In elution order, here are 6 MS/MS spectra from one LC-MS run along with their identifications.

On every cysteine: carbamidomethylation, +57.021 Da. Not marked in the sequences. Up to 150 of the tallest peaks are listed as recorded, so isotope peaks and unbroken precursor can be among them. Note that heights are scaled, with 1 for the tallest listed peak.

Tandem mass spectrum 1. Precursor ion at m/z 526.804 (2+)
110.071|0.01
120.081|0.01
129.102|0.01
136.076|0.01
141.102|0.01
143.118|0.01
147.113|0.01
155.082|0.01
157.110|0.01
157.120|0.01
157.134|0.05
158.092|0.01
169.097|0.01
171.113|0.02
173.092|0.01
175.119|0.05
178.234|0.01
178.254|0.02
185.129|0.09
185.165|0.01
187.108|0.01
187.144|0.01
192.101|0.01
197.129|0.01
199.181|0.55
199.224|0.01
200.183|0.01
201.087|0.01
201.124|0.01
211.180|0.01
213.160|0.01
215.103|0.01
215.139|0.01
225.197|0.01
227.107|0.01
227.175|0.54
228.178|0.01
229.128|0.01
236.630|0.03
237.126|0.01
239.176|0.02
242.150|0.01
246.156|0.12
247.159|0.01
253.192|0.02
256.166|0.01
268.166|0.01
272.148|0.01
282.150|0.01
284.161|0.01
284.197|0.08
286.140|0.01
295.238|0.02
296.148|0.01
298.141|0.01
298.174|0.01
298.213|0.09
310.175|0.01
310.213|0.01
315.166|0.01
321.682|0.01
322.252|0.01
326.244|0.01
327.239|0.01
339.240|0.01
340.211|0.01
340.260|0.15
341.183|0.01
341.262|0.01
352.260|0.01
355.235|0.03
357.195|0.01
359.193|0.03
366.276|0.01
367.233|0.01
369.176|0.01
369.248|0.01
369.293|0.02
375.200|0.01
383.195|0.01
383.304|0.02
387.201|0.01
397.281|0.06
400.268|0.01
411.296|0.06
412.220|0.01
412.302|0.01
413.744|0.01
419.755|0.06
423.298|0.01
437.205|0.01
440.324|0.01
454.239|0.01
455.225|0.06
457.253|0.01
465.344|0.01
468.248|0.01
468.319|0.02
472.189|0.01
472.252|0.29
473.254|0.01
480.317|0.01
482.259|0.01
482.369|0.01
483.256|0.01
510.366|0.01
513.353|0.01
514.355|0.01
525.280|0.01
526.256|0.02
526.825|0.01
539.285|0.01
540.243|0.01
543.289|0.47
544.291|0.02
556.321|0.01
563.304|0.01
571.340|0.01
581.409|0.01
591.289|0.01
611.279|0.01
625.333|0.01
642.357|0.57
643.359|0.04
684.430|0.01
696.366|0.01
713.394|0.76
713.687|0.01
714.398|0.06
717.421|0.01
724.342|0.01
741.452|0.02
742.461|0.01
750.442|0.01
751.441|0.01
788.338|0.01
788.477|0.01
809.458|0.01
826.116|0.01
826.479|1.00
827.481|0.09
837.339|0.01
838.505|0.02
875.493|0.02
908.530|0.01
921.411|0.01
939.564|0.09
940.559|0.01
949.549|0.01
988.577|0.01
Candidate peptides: {"VDPGLVIPDK": 0.90}
Peak assignments: y8^2+ at 419.755 | y3 at 359.193 | y7 at 741.452 | y8 at 838.505 | y5 at 571.340 | a2 at 187.108 | y7 iso1 at 742.461 | b2 at 215.103 | y1-H2O at 129.102 | y6 at 684.430 | y1 at 147.113 | y3-H2O at 341.183 | b4 at 369.176 | a3 at 284.161 | b5 at 482.259
Another precursor seems to contribute: ILLAVAPEAR, charge 2, m/z 526.83; its peaks: y1 at 175.119 | b2 at 227.175 | y2 at 246.156 | b3 at 340.260 | y3 at 375.200 | b4 at 411.296 | y4 at 472.252 | b5 at 510.366 | y5 at 543.289 | y6 at 642.357 | y7 at 713.394 | y8 at 826.479 | y9 at 939.564

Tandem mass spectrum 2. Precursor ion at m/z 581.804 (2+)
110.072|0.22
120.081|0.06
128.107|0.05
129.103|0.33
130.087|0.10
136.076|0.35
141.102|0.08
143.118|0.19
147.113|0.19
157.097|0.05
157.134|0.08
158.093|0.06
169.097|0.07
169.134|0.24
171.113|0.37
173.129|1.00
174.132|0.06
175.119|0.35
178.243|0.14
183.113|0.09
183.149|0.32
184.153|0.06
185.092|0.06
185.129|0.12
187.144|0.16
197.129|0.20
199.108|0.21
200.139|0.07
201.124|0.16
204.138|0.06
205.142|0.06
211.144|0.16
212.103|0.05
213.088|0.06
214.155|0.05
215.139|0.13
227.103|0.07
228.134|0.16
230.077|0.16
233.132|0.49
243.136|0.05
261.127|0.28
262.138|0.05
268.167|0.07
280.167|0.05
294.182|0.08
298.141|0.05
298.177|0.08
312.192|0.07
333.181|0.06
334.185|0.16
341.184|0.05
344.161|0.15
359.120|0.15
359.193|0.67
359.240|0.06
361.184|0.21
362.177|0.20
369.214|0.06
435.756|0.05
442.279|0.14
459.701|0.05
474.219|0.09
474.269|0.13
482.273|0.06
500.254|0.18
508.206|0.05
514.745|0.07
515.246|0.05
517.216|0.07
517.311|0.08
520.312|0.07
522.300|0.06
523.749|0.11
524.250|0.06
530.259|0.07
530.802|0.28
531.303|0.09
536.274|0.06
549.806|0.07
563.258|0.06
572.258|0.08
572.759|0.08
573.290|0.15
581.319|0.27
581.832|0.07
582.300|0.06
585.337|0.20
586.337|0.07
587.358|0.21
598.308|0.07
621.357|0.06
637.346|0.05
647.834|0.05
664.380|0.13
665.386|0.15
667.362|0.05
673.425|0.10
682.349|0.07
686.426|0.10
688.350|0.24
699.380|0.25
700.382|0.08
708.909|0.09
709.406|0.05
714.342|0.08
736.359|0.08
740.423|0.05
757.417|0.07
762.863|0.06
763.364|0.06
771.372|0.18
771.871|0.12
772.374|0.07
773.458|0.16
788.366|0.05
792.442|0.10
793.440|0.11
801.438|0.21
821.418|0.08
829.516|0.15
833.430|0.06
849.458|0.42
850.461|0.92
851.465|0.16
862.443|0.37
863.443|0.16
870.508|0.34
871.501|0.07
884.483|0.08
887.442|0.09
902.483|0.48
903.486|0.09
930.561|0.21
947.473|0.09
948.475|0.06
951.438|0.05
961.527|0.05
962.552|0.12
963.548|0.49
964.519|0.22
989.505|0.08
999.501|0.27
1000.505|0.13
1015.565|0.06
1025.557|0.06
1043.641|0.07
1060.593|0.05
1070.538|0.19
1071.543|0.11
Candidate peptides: {"M(ox)LTITIDPDK": 0.99}
Peak assignments: y3 at 359.193 | a2 at 233.132 | y8 at 902.483 | y1-H2O at 129.103 | b2 at 261.127 | y6 at 688.350 | y7 at 801.438 | b2-CH4SO at 197.129 | b3 at 362.177 | y1 at 147.113 | b3-H2O at 344.161 | precursor-NH3^2+ at 573.290 | y1-NH3 at 130.087 | y8 iso1 at 903.486 | y4 at 474.219 | y8-H2O at 884.483 | b3-CH4SO at 298.177 | precursor-CH4SO^2+ at 549.806 | y9 at 1015.565 | b7-CH4SO at 740.423 | y3-H2O at 341.184 | y2 at 262.138
Another precursor seems to contribute: TPLGQFQTIR, charge 2, m/z 580.82; its peaks: y1 at 175.119 | b2 at 199.108 | b3 at 312.192 | b4 at 369.214 | y4 at 517.311 | y5 at 664.380 | y6 at 792.442 | y7 at 849.458

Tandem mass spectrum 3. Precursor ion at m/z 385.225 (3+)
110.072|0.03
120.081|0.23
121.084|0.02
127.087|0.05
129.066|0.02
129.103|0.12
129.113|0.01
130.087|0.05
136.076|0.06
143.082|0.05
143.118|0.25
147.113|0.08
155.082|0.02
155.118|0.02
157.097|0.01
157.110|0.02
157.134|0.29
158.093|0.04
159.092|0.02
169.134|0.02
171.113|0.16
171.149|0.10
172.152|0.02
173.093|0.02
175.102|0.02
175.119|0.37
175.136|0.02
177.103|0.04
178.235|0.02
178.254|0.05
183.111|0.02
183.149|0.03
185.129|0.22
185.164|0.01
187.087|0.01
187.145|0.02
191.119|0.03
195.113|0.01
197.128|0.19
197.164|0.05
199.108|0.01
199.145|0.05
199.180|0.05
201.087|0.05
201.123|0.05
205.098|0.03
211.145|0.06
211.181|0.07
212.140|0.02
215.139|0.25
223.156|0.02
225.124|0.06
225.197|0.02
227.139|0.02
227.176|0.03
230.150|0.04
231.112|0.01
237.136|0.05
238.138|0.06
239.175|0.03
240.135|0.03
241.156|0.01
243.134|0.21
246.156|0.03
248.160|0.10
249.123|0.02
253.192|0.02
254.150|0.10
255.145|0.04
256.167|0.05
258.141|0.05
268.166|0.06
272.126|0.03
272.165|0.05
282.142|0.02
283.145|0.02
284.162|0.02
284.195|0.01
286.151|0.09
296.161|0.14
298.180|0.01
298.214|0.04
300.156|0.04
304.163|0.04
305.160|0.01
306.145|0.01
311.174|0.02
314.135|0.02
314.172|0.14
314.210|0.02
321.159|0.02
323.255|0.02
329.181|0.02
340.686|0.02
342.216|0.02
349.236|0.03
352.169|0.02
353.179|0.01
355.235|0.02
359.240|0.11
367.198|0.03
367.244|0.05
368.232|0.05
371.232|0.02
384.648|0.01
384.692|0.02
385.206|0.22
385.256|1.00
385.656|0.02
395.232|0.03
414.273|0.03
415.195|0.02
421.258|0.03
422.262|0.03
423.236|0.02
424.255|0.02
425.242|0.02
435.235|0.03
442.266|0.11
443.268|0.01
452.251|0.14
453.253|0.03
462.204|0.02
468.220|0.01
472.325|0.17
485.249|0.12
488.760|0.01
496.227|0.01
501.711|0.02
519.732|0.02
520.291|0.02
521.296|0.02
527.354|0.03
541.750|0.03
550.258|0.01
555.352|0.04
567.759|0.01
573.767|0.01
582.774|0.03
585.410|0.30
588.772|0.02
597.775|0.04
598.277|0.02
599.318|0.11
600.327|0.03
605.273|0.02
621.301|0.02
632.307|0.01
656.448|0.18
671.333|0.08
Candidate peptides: {"KEALIFGFTK": 0.99}
Peak assignments: F immonium at 120.081 | y4 at 452.251 | y1-H2O at 129.103 | b4 at 442.266 | y5 at 599.318 | y2 at 248.160 | y1 at 147.113 | b2 at 258.141 | y1-NH3 at 130.087 | a2 at 230.150 | b5 at 555.352 | y3 at 395.232 | y4 iso1 at 453.253 | a4 at 414.273 | y5 iso1 at 600.327 | b2-H2O at 240.135 | a5 at 527.354 | b3 at 329.181 | b4-H2O at 424.255 | b4-NH3 at 425.242 | F immonium iso1 at 121.084 | b3-H2O at 311.174 | b4 iso1 at 443.268

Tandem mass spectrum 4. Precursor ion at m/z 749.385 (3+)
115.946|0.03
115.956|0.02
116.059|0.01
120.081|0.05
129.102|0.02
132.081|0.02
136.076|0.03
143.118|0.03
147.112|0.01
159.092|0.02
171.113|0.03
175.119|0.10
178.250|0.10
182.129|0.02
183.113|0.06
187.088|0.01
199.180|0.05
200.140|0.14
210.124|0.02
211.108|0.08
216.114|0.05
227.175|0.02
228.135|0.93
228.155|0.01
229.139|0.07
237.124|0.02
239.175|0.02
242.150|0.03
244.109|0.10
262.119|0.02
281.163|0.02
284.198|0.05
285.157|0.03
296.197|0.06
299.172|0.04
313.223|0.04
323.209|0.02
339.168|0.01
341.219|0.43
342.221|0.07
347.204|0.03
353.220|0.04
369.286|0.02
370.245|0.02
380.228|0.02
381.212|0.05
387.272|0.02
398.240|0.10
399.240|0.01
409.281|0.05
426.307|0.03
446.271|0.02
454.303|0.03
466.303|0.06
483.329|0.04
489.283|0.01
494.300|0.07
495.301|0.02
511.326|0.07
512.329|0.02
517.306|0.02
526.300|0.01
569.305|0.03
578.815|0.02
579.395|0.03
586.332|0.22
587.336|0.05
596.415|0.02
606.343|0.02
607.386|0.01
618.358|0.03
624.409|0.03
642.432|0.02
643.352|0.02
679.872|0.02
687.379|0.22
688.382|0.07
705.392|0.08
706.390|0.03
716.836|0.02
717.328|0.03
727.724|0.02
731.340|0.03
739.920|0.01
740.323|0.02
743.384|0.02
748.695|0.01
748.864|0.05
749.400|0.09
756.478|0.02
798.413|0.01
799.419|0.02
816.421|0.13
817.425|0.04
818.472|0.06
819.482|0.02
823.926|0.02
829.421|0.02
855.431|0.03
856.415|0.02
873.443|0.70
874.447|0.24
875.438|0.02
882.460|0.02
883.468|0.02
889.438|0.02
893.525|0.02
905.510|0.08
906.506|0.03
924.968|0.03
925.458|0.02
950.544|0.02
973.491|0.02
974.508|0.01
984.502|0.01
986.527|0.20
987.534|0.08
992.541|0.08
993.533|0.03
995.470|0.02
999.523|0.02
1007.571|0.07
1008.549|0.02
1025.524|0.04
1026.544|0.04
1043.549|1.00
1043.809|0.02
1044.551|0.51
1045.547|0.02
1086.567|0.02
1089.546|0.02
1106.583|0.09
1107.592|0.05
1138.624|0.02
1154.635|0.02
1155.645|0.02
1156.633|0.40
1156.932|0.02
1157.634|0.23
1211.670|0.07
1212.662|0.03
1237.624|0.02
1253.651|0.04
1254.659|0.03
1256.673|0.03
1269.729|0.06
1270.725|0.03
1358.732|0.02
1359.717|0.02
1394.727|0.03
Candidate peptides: {"QVAVAMSNSFGFGGHNAAIVLR": 0.90}
Peak assignments: b2 at 228.135 | internal VAVA at 341.219 | a2 at 200.140 | b4 at 398.240 | y1 at 175.119 | b2-NH3 at 211.108 | y12 at 1211.670 | internal VAVA iso1 at 342.221 | b2 iso1 at 229.139 | y10 at 1007.571 | internal AIV at 284.198 | b4-NH3 at 381.212 | F immonium at 120.081 | y4-NH3 at 483.329 | b3 at 299.172 | y11-NH3^2+ at 569.305 | internal AVA at 242.150 | y18^2+ at 924.968 | y7 at 756.478 | y11 iso1 at 1155.645 | y3-NH3 at 370.245 | y13^2+ at 679.872 | b3-H2O at 281.163 | y11 at 1154.635 | internal GFG at 262.119 | y16^2+ at 823.926 | y8 at 893.525 | y9 at 950.544 | y17^2+ at 889.438 | precursor-H2O^3+ at 743.384 | y13 at 1358.732 | y6 at 642.432 | y12^2+ at 606.343 | y3 at 387.272 | b2-H2O at 210.124 | b4-H2O at 380.228 | y19^2+ at 974.508 | b4 iso1 at 399.240
Another precursor seems to contribute: GWFNSSLSTAVATR, charge 2, m/z 748.88; its peaks: b2 at 244.109 | y3 at 347.204 | y4 at 446.271 | y5 at 517.306 | y6 at 618.358 | y7 at 705.392 | y8 at 818.472 | y9 at 905.510 | y10 at 992.541 | y11 at 1106.583 | y12 at 1253.651

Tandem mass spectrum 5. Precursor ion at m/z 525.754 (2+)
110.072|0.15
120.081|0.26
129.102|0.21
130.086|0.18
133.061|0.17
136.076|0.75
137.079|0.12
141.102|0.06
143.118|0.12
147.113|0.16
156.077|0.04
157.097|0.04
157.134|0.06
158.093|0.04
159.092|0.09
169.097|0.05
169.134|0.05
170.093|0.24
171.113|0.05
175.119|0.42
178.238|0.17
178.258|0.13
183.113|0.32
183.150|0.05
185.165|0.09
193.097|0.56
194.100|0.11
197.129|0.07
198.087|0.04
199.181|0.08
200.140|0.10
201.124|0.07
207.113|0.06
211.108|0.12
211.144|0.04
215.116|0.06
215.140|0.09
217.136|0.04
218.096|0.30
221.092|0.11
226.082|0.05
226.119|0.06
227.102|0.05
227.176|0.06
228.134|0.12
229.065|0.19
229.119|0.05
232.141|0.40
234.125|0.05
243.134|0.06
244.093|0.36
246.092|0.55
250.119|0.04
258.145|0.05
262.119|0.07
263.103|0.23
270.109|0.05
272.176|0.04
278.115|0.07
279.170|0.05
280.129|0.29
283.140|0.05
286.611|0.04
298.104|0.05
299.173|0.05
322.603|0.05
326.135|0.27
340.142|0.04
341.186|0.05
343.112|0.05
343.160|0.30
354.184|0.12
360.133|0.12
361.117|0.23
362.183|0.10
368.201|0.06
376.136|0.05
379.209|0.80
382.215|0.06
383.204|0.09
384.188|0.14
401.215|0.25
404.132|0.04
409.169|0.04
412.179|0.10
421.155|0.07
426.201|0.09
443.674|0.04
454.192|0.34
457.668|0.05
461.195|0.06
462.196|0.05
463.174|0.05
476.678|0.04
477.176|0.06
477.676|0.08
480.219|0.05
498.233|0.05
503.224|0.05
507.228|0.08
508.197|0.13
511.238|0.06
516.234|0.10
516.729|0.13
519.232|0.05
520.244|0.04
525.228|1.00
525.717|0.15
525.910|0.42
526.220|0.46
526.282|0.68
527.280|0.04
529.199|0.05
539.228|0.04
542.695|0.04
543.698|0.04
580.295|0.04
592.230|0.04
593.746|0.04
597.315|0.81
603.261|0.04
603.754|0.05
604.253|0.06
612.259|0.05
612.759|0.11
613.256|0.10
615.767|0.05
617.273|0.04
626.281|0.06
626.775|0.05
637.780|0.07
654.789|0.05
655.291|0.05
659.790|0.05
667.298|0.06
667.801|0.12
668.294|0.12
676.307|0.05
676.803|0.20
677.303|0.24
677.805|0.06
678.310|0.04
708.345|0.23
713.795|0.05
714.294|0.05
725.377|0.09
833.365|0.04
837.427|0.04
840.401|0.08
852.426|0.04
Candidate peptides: {"(pyro)-QVDQAFFGR": 0.99}
Peak assignments: y5 at 597.315 | y3 at 379.209 | b2-H2O at 193.097 | y1 at 175.119 | y2 at 232.141 | b4 at 454.192 | a2 at 183.113 | internal VDQ at 343.160 | b3 at 326.135 | F immonium at 120.081 | y6-NH3 at 708.345 | b2 at 211.108 | b2-H2O iso1 at 194.100 | y3-NH3 at 362.183 | a4 at 426.201 | y6 at 725.377 | y7 at 840.401 | y2-NH3 at 215.116 | internal DQAF at 462.196 | y1-NH3 at 158.093

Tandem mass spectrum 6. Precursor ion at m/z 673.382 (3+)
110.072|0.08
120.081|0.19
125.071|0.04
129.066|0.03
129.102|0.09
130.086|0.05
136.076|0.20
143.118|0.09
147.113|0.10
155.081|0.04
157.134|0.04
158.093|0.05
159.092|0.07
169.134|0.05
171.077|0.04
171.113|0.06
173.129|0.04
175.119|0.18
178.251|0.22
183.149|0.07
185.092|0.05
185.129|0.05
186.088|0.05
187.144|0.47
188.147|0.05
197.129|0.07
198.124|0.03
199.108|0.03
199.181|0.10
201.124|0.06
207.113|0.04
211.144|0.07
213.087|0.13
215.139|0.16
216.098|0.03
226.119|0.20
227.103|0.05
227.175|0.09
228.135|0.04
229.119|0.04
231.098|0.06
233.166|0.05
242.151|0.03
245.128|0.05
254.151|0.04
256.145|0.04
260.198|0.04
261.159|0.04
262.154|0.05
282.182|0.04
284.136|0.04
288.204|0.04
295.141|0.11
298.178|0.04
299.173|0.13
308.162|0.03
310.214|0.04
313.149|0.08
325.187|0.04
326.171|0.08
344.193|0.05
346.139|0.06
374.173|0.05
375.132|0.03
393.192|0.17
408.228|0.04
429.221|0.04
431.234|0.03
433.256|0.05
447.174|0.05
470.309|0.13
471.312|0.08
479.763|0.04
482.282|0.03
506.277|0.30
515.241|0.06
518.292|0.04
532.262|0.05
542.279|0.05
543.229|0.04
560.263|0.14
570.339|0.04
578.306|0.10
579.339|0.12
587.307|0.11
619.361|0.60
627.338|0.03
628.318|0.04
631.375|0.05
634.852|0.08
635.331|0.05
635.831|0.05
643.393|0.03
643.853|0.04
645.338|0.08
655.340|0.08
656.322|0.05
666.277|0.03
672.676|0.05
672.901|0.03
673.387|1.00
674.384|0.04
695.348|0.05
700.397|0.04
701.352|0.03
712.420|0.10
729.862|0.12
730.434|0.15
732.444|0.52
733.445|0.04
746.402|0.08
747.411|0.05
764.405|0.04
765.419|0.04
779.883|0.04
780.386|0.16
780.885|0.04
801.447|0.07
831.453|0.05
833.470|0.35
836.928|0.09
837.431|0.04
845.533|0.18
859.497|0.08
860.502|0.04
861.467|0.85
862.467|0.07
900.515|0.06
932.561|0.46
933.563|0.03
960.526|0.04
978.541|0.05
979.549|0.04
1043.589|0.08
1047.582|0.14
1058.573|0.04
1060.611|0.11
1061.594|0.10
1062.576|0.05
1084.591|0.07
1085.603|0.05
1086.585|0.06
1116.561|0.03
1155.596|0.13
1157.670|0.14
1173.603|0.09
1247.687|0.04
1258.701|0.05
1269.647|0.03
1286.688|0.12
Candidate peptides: {"YIRPLSMPQSLILLMSR": 0.99}
Peak assignments: precursor^3+ at 673.387 | b7 at 861.467 | y5 at 619.361 | y6 at 732.444 | y8 at 932.561 | a7 at 833.470 | y4 at 506.277 | Y immonium at 136.076 | internal PQ at 226.119 | y1 at 175.119 | y7 at 845.533 | y3 at 393.192 | b6 at 730.434 | y10 at 1157.670 | b10-H2O at 1155.596 | y10^2+ at 579.339 | b11 at 1286.688 | internal PQS-H2O at 295.141 | b10^2+ at 587.307 | y9 at 1060.611 | b10-H2O^2+ at 578.306 | b6-H2O at 712.420 | internal LI-CO at 199.181 | b10 at 1173.603 | internal LI at 227.175 | y9-NH3 at 1043.589 | b11-H2O^2+ at 634.852 | internal PQS at 313.149 | b7 iso1 at 862.467 | internal PL-CO at 183.149 | internal PL at 211.144 | internal LS at 201.124 | b9 at 1086.585 | y2-NH3 at 245.128 | b3 at 433.256 | a11 at 1258.701 | y2 at 262.154 | b11-NH3^2+ at 635.331 | b11-NH3^2+ iso1 at 635.831 | y1-NH3 at 158.093 | b11^2+ at 643.853 | internal PLS at 298.178 | internal LS-CO at 173.129 | internal PLSM at 429.221 | b8^2+ at 479.763 | b12^2+ at 700.397 | y10-H2O^2+ at 570.339 | y6 iso1 at 733.445 | internal PQ-CO at 198.124 | b7^2+ at 431.234 | internal QS at 216.098 | y8 iso1 at 933.563 | b5 at 643.393

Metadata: This sample is of Moorella thermoacetica ATCC 39073 origin. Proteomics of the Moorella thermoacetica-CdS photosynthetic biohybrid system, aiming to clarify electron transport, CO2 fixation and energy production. Proteins extracted with 1% SDS and 8 M urea, sonicated, trypsin digested, C18 spin column cleanup; EASY-nano-LC 1200 coupled to Orbitrap Fusion Lumos, DDA, label-free. Experimental condition: strain: ATCC 39073. The protein sample was treated with trypsin for digestion. The instrument was Orbitrap Fusion Lumos, and the fragmentation method was HCD.